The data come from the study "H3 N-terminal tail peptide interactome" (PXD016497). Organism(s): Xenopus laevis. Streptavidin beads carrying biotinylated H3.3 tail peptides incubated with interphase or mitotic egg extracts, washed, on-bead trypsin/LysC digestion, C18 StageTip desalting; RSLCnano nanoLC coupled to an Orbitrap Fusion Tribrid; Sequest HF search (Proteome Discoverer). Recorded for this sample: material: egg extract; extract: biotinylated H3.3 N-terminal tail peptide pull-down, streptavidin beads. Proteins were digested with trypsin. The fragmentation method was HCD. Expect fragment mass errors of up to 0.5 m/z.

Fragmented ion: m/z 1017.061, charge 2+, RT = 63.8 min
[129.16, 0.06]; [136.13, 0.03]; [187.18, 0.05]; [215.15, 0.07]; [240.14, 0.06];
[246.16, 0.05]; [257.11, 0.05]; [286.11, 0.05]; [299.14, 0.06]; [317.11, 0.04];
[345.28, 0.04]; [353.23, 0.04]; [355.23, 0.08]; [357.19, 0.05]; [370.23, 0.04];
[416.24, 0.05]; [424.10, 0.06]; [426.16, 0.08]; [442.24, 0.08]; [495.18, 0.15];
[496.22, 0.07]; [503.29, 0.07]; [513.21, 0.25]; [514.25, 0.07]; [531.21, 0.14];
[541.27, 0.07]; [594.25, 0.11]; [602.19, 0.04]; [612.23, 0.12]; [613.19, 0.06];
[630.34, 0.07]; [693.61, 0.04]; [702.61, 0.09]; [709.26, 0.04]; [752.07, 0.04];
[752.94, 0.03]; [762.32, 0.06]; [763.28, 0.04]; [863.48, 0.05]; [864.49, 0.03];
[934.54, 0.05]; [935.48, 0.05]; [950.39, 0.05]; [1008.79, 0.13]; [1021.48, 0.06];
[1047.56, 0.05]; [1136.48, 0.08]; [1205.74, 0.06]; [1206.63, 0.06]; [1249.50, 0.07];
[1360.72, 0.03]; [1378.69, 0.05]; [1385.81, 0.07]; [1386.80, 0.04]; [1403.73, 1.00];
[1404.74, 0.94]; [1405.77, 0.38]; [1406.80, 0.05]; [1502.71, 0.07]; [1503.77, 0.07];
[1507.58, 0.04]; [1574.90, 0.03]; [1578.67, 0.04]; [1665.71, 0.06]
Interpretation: TLASSAVPTGTLATSTASLGVK
Confidence: 0.99
Modifications: none | Molecular formula: C87H153N23O32 | Calculated mass: 2032.1052 Da | Explained intensity: 62% | Bonds covered: 10 of 21 | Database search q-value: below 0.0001 | Stretches of unproven order: T1-L2, A3-A6, P8-T9, G10-T11, S15-S18, L19-G20, V21-K22
Peak assignments: 246.16 = y(2) | 416.24 = y(4) | 762.32 = y(8) | 863.48 = y(9) | 934.54 = y(10) | 1047.56 = y(11) | 1205.74 = y(13) | 1403.73 = y(15) | 702.61 = y(15)(2+) | 752.07 = y(16)(2+) | 215.15 = b(2) | 531.21 = b(6) | 630.34 = b(7) | 129.16 = y(1)-H2O | 594.25 = y(13)-H2O(2+) | 1385.81 = y(15)-H2O | 355.23 = b(4)-H2O | 442.24 = b(5)-H2O | 513.21 = b(6)-H2O | 612.23 = b(7)-H2O | 709.26 = b(8)-H2O | 187.18 = a(2) | 345.28 = a(4) | 1008.79 = precursor-NH3(2+) | 613.19 = b(7)-H2O iso1 | 763.28 = y(8) iso1 | 864.49 = y(9) iso1 | 1404.74 = y(15) iso1